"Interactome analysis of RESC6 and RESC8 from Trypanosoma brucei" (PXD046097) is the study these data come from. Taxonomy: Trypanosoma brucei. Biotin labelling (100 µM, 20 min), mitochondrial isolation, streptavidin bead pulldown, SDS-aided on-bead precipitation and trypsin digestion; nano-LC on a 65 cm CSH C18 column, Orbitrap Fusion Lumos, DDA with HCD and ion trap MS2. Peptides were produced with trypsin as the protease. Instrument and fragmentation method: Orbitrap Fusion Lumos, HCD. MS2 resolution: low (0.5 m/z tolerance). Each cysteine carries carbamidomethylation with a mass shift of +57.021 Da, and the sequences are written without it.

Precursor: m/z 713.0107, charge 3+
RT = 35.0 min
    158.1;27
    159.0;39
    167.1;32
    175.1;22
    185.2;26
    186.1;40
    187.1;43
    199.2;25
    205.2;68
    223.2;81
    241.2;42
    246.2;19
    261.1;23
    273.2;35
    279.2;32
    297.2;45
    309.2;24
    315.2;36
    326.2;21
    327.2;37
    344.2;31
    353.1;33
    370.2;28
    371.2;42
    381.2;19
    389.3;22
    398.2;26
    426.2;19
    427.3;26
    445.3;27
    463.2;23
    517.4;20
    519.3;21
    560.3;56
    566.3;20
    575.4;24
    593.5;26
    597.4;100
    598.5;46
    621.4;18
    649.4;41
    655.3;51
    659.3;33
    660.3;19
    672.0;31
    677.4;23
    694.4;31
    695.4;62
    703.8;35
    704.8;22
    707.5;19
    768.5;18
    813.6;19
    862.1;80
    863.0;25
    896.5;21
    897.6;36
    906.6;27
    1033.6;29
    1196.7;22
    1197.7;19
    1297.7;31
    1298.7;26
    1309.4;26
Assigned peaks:
y3 381.2
y5 566.3
y7 768.5
y8 896.5
y9 1033.6
y9^2 517.4
y10 1196.7
y11 1297.7
y11^2 649.4
y14^2 813.6
y15^2 862.1
y16^2 897.6
b2 159.0
b3 273.2
b4 344.2
b12^2 621.4
b4-H2O 326.2
b5-NH3 398.2
y10 M+1 1197.7
y11 M+1 1298.7
Plausible peptides:
1. SANAAPTQVTYHQAMNAYAK (very strong, 99%)
Modified residues: none; Molecular formula: C92H141N27O30S; Calculated mass: 2136.0058 Da; Precursor mass error: +2.1 ppm; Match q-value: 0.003; Protein: Pentacotripeptide-repeat region of PRORP domain-containing protein (Tb09.211.3720, Q38DD7); Protein's organism: Trypanosoma brucei; Residues whose order the peaks leave open: S1-A2, T7-V9, A14-M15, N16-A17, Y18-K20